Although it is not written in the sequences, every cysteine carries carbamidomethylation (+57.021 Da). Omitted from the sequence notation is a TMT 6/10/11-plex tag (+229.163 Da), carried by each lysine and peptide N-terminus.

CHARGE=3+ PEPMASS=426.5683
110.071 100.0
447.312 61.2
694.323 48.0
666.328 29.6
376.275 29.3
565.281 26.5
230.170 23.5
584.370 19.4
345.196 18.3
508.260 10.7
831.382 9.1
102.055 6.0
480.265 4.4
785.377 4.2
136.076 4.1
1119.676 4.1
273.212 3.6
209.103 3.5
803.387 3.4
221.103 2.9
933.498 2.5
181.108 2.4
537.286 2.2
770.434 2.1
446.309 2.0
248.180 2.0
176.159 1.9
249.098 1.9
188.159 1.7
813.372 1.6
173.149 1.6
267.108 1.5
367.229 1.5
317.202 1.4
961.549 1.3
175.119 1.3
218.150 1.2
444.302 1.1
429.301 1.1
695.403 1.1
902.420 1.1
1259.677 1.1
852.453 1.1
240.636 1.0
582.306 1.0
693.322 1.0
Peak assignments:
376.28: y1 +K
447.31: y2 +A
584.37: y3 +H
770.43: y5 +GE
933.50: y6 +Y
345.20: b1 +D
508.26: b2 +Y
565.28: b3 +G
694.32: b4 +E
831.38: b5 +H
902.42: b6 +A
429.30: y2-H2O
695.40: y4-H2O
813.37: b5-H2O
317.20: a1
480.27: a2
537.29: a3
666.33: a4
803.39: a5
181.11: internal-HA-CO
209.10: internal-HA
249.10: internal-EH-H2O
267.11: internal-EH
102.06: imm. E
110.07: imm. H
136.08: imm. Y
230.17: tag ion
Suggested sequence: DYGEHAK 0.99
Modifications: only the fixed ones
Bond coverage: 6 of 6
Measured neutral mass: 1276.683 Da

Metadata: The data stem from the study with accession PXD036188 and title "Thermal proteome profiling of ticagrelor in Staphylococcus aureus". The sample was taken from Staphylococcus aureus. Recorded for this sample: tmt mix: ticagrelor doses and temperatures (2D thermal proteome profiling). For digestion, trypsin was used. The mass spectrometer used for acquisition was Q Exactive.